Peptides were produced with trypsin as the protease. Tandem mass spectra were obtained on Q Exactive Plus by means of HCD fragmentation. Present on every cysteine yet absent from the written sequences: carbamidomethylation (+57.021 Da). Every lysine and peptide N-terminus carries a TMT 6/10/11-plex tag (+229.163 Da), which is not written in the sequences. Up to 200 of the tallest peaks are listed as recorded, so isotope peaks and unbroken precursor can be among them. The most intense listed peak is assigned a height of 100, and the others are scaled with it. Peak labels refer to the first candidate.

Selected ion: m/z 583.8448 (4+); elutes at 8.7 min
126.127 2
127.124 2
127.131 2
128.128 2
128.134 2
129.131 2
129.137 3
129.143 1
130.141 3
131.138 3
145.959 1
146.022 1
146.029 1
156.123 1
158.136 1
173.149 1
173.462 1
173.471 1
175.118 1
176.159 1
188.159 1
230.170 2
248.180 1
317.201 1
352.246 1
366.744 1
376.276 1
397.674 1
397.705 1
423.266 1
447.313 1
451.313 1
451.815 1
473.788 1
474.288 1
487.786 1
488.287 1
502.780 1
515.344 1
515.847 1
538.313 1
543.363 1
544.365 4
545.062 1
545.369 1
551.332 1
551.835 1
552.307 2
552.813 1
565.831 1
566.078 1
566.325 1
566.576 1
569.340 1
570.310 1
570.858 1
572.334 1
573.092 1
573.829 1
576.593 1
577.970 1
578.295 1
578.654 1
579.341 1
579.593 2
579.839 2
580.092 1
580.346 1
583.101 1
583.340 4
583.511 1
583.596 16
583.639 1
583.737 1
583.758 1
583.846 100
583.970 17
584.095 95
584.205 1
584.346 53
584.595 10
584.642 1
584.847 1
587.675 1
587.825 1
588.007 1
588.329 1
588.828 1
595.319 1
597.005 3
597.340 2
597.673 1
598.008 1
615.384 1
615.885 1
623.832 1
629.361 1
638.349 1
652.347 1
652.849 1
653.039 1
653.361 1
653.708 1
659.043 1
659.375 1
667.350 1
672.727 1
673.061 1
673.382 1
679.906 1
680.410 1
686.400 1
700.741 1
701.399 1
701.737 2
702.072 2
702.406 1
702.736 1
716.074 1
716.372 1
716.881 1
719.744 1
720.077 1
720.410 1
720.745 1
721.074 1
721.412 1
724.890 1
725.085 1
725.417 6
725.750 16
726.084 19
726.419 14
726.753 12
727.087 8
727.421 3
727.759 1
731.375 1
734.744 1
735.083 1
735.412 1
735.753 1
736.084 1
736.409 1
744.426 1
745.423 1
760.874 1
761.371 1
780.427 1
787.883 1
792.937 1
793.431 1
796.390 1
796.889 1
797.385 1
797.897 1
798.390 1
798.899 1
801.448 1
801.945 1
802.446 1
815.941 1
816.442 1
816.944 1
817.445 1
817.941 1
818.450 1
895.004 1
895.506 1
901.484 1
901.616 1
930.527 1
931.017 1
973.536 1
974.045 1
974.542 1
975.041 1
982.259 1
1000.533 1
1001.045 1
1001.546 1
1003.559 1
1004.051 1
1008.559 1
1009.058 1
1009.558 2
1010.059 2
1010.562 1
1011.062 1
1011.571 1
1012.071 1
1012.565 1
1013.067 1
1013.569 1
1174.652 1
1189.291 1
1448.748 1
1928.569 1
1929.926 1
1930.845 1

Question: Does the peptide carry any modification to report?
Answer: None to report.

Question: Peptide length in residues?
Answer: Number of residues: 13.

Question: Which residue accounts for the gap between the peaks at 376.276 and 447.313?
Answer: The spacing of 71.037 matches alanine (A), whose residue mass is 71.037.

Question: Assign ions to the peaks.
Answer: y1 +K = 376.276, y2 +A = 447.313, y3 +P = 544.365, y4 +K = 901.616, y4++ = 451.313, y5++ +Q = 515.344, y7++ +AE = 615.384, y8++ +E = 679.906, y9++ +E = 744.426, y10++ +N = 801.448, y12+++ +GK = 672.727, b1 +S = 317.201, b4++ +GKN = 423.266, b5++ +E = 487.786, b6++ +E = 552.307, b7 +A = 1174.652, b7++ = 587.825, b8++ +E = 652.347, b9++ +Q = 716.372, b10++ +K = 895.004, b10+++ = 597.005, b11+++ +P = 629.361, b12+++ +A = 653.039, y6-H2O++ = 570.858, y10-NH3++ = 792.937, precursor-H2O++++ = 579.341, precursor-NH3++++ = 579.593, precursor++++ = 583.846, int. AEQK = 686.400, cleaved tag = 230.170, reporter = 126.127, reporter = 127.124, reporter = 127.131, reporter = 128.128, reporter = 128.134, reporter = 129.131, reporter = 129.137, reporter = 129.143, reporter = 130.141, reporter = 131.138, y4++ iso1 = 451.815, b5++ iso1 = 488.287, y5++ iso1 = 515.847, y3 iso1 = 545.369, b6++ iso1 = 552.813, precursor-NH3++++ iso1 = 579.839, precursor-NH3++++ iso2 = 580.092, precursor-NH3++++ iso3 = 580.346, precursor++++ iso1 = 584.095, precursor++++ iso2 = 584.346, precursor++++ iso3 = 584.595, b7++ iso1 = 588.329, b7++ iso2 = 588.828, b10+++ iso1 = 597.340, b10+++ iso2 = 597.673, b10+++ iso3 = 598.008, y7++ iso1 = 615.885, b8++ iso1 = 652.849, y12+++ iso1 = 673.061, y8++ iso1 = 680.410, y10++ iso1 = 801.945, y10++ iso2 = 802.446, b10++ iso1 = 895.506

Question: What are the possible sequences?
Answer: SGKNEEAEQKPAK 0.99

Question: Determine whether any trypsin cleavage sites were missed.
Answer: 1 missed, following K3.

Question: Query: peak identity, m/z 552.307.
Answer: Peak at m/z 552.307, assigned b6++: the first 6 residues (SGKNEE), charge 2+.